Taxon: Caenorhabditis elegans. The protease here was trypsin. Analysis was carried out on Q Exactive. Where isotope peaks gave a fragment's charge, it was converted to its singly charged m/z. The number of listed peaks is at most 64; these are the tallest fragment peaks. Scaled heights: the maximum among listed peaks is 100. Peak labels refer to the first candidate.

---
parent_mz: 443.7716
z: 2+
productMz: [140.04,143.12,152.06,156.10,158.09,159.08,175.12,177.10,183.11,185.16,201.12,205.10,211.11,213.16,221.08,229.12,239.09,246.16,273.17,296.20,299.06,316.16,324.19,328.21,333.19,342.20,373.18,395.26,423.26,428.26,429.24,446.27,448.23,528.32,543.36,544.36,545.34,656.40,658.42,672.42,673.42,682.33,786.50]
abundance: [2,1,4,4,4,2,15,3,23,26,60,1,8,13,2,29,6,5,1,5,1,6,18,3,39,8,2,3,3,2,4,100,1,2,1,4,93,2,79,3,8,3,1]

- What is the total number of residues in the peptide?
  8 amino acid residues.

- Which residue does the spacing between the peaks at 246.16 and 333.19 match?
  The two peaks differ by 87.03; this matches serine (S), residue mass 87.03.

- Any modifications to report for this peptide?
  None.

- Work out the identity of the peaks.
  175.12 = y1 +R | 246.16 = y2 +A | 333.19 = y3 +S | 446.27 = y4 +L | 545.34 = y5 +V | 273.17 = y5²⁺ | 658.42 = y6 +I | 229.12 = b2 +EV | 342.20 = b3 +I | 158.09 = y1-NH3 | 316.16 = y3-NH3 | 428.26 = y4-H2O | 429.24 = y4-NH3 | 528.32 = y5-NH3 | 211.11 = b2-H2O | 324.19 = b3-H2O | 423.26 = b4-H2O | 201.12 = a2 | 159.08 = internal-SA | 185.16 = internal-VI-CO | 213.16 = internal-VI

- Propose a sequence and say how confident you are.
  #1 EVIVLSAR (firm, 99%)

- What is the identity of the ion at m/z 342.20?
  That peak, m/z 342.20, is b3: the first 3 residues (EVI), charge 1+.

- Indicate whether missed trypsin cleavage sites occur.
  None present.

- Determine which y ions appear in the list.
  y1, y2, y3, y4, y5 and y6.

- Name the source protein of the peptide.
  Cytosolic carboxypeptidase 1 (ccpp-1, O76373), residues 783 to 790.